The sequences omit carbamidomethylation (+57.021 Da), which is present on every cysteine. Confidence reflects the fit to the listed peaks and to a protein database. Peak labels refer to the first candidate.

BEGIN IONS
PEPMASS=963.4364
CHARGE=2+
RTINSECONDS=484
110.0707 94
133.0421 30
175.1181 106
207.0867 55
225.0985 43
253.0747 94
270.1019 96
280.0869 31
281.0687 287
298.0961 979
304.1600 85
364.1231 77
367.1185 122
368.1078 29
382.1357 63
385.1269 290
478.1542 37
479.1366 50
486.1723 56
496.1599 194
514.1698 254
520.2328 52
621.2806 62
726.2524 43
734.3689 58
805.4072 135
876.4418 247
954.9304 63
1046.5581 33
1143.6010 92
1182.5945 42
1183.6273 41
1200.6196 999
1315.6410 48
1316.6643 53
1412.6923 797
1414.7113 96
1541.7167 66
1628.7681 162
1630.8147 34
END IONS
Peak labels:
  175.1181 y1
  304.1600 y2
  520.2328 y4
  621.2806 y5
  734.3689 y6
  805.4072 y7
  876.4418 y8
  1046.5581 y10
  1143.6010 y11
  1200.6196 y12
  1315.6410 y13
  1412.6923 y14
  1541.7167 y15
  1628.7681 y16
  298.0961 b2
  385.1269 b3
  514.1698 b4
  726.2524 b6
  1182.5945 y12-H2O
  280.0869 b2-H2O
  367.1185 b3-H2O
  496.1599 b4-H2O
  133.0421 a1
  270.1019 a2
  486.1723 a4
  954.9304 prec-NH3++
  207.0867 internal HS-H2O
  225.0985 internal HS
  110.0707 imm H
Top hit: CHSEPDGPGIAALTSEER 0.99
Chemical formula: C78H124N24O31S; Monoisotopic mass: 1924.8585 Da; Share of listed intensity explained: 86%; Bond coverage: 14 of 17; Order taken from the database: C1-H2, G9-I10, S15-E16

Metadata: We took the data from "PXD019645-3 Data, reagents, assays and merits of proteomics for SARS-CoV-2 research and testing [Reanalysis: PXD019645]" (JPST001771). Recorded for this sample: material: cells. The digest was prepared with trypsin. Instrument for these spectra: Orbitrap Fusion Lumos.